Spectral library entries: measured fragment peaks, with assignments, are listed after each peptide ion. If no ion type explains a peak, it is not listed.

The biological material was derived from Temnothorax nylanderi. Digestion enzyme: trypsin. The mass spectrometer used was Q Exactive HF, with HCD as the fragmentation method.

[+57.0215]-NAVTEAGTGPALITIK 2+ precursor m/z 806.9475
172.072	9	b1
201.124	4	internal VT
215.115	44	a2
215.140	4	internal IT
226.082	9	b2-17
243.109	100	b2
260.197	3	y2
325.150	8	b3-17
342.177	20	b3
361.246	10	y3
425.215	8	b4-18
443.224	6	b4
474.329	8	y4
554.258	6	b5-18
587.410	4	y5
755.501	8	y7
812.527	13	y8
913.572	5	y9
970.593	21	y10
1041.634	18	y11
1170.675	8	y12
1253.716	5	y13-18
1271.718	26	y13
1370.786	10	y14
Certainty: good